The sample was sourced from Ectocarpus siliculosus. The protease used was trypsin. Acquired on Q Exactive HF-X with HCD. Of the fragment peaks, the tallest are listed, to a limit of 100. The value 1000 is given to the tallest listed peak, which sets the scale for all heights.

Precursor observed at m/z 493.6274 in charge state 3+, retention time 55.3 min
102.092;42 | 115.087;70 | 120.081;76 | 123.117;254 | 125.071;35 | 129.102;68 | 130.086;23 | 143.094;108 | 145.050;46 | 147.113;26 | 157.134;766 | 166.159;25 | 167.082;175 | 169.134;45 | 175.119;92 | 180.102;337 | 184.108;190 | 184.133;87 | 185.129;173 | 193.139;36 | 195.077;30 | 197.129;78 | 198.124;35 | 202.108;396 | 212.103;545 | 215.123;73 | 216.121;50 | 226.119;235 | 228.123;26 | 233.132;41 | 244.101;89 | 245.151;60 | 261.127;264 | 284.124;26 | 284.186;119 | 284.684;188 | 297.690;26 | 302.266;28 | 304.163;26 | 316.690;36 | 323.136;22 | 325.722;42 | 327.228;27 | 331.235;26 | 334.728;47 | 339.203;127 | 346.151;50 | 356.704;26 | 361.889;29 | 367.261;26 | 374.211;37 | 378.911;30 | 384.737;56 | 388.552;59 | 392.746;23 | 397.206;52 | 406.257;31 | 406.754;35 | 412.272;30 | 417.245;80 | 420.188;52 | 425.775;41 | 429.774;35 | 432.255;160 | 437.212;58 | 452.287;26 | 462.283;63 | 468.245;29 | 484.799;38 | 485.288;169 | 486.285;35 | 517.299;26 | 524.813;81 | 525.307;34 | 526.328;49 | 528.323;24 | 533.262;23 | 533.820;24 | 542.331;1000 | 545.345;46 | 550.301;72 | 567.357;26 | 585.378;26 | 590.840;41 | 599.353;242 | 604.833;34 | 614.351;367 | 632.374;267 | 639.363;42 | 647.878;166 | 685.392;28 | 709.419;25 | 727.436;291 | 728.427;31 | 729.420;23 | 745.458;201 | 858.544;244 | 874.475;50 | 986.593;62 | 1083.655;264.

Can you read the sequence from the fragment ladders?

Neutral mass 1477.860 Da (precursor m/z 493.6274, 3+).

Beginning at water plus a proton (19.018), read the y ions from the C-terminus:
y1 175.119: +156.101 = R
y2 304.163: +129.044 = E
y3 417.245: +113.082 = L/I
y4 545.345: +128.100 = K
y5 632.374: +87.029 = S
y6 745.458: +113.084 = L/I
y7 858.544: +113.086 = L/I
y8 986.593: +128.049 = Q
y9 1083.655: +97.062 = P
Step from the last y ion to MH+: 395.21 = an unread stretch

Sequence with mass gaps: <395.21>PQLLSKLER. Any L could be I.

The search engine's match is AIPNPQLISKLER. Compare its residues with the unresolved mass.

AIPN accounts for the 395.21 gap (calc. 395.217).
The peptide's calculated mass is 1477.862 Da.

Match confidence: 99%
Peak assignments:
| m/z | ion |
|---|---|
| 175.12 | y(1)+ |
| 304.16 | y(2)+ |
| 417.25 | y(3)+ |
| 545.35 | y(4)+ |
| 632.37 | y(5)+ |
| 316.69 | y(5)++ |
| 745.46 | y(6)+ |
| 858.54 | y(7)+ |
| 429.77 | y(7)++ |
| 986.59 | y(8)+ |
| 1083.66 | y(9)+ |
| 542.33 | y(9)++ |
| 599.35 | y(10)++ |
| 647.88 | y(11)++ |
| 432.26 | y(11)+++ |
| 185.13 | b(2)+ |
| 728.43 | y(6)-NH3+ |
| 484.80 | y(8)-H2O++ |
| 485.29 | y(8)-NH3++ |
| 533.82 | y(9)-NH3++ |
| 590.84 | y(10)-NH3++ |
| 639.36 | y(11)-NH3++ |
| 157.13 | a(2)+ |
| 184.11 | int(PN-CO) |
| 198.12 | int(PQ-CO) |
| 212.10 | int(PN) |
| 226.12 | int(PQ) |
| 339.20 | int(PQL) |
| 437.21 | int(PNPQ) |
| 452.29 | int(PQLI) |
| 550.30 | int(PNPQL) |
Probably mixed in: LM(ox)LPGELAK (2+, m/z 494.28): y(1)+ 147.11, b(2)+ 261.13, y(3)+ 331.24, b(3)+ 374.21, y(5)+ 517.30, y(6)+ 614.35, y(7)+ 727.44, y(8)+ 874.48